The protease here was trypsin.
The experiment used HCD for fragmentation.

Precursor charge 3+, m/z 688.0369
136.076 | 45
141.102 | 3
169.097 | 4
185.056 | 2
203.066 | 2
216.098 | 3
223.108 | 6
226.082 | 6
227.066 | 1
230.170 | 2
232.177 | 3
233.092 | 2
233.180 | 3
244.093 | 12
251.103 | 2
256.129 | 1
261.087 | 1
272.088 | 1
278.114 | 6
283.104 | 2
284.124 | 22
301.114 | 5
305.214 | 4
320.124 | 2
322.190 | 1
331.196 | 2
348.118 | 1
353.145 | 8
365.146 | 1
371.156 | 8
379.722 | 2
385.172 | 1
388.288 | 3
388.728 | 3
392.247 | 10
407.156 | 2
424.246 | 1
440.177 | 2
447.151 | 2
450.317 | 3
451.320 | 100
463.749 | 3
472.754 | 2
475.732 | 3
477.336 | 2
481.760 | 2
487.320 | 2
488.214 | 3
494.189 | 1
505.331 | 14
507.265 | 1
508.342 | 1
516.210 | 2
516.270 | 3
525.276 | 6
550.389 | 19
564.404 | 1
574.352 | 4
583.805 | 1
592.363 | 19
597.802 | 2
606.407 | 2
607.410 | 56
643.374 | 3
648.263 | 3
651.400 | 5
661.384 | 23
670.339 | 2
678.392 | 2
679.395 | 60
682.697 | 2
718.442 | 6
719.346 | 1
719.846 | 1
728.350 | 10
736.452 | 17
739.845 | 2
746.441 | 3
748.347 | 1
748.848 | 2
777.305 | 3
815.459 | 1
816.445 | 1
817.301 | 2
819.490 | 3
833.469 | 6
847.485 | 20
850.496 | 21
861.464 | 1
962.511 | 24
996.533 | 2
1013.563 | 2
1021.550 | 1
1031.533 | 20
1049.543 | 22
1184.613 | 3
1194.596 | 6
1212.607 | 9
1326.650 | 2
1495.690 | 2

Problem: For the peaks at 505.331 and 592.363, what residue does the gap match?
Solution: The peaks are 87.032 apart, matching serine (S) with residue mass 87.032.

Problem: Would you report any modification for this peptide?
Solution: Yes, report a TMTpro tag on the N-terminus and a TMTpro tag on K14.

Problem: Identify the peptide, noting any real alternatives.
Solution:
* (tmtpro)-SISSPADSYNEGVK(tmtpro) (prob. 0.99)

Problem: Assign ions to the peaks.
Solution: 136.076 [immonium Y] | 141.102 [PA-CO internal] | 169.097 [PA internal] | 185.056 [DS-H2O internal] | 203.066 [DS internal] | 216.098 [NE-CO internal] | 223.108 [SY-CO internal] | 226.082 [NE-H2O internal] | 233.092 [SY-H2O internal] | 244.093 [NE internal] | 251.103 [SY internal] | 256.129 [SPA internal] | 278.114 [YN internal] | 283.104 [NEG-H2O internal] | 284.124 [PAD internal] | 301.114 [NEG internal] | 305.214 [intact tag] | 365.146 [SYN internal] | 371.156 [SPAD internal] | 392.247 [b1+] | 407.156 [YNE internal] | 451.320 [y1+] | 477.336 [a2+] | 487.320 [b2-H2O+] | 494.189 [SYNE internal] | 505.331 [b2+] | 550.389 [y2+] | 574.352 [b3-H2O+] | 592.363 [b3+] | 607.410 [y3+] | 648.263 [PADSYN internal] | 651.400 [a4+] | 661.384 [b4-H2O+] | 679.395 [b4+] | 718.442 [y4-H2O+] | 736.452 [y4+] | 819.490 [a6+] | 833.469 [y5-NH3+] | 847.485 [b6+] | 850.496 [y5+] | 962.511 [b7+] | 996.533 [y6-NH3+] | 1013.563 [y6+] | 1021.550 [a8+] | 1031.533 [b8-H2O+] | 1049.543 [b8+] | 1184.613 [a9+] | 1194.596 [b9-H2O+] | 1212.607 [b9+] | 1326.650 [b10+] | 1495.690 [b12-NH3+]

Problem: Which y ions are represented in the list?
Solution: y1, y2, y3, y4, y5 and y6.

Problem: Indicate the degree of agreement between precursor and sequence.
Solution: The mass error is +0.6 ppm, as the calculated m/z is 688.0365.

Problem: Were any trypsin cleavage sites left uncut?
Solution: Count: 0.

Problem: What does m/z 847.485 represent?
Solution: m/z: 847.485 | Ion: b6+ | Description: the first 6 residues (SISSPA), charge 1+